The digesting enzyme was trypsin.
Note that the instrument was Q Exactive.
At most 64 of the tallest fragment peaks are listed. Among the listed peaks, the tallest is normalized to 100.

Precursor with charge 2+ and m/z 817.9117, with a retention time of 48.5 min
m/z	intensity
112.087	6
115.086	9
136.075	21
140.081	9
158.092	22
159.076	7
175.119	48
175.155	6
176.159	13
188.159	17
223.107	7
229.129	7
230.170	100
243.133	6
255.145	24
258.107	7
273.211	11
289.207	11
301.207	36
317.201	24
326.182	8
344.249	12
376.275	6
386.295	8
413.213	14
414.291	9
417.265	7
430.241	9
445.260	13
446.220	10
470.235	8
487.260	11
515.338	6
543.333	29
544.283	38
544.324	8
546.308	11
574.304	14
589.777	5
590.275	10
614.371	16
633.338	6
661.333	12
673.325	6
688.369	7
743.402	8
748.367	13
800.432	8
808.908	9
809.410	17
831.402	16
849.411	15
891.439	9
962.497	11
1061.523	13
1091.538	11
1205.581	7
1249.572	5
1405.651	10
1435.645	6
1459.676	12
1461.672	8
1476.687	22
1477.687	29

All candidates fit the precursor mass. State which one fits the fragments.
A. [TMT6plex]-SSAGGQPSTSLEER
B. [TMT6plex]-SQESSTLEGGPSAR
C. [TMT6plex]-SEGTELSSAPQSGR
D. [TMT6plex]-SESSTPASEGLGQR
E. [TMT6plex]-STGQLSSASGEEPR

The peptide is [TMT6plex]-SQESSTLEGGPSAR (B). Matched b and y ions by option: 2 for A, 15 for B, 4 for C, 2 for D and 2 for E.

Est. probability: 99%
Peaks accounted for:
y_1: 175.12
y_4: 430.24
y_5: 487.26
y_6: 544.28
y_7: 673.33
y_11: 1061.52
b_1: 317.20
b_2: 445.26
b_3: 574.30
b_4: 661.33
b_5: 748.37
b_6: 849.41
b_7: 962.50
b_8: 1091.54
b_10: 1205.58
y_1-NH3: 158.09
y_2-NH3: 229.13
y_4-NH3: 413.21
y_5-NH3: 470.24
b_6-H2O: 831.40
a_1: 289.21
a_2: 417.27
a_3: 546.31
a_4: 633.34
parent-H2O^2: 808.91
SA internal: 159.08
LE internal: 243.13
QE internal: 258.11
imm(R-NH3): 112.09
whole tag: 230.17
parent-H2O^2 iso1: 809.41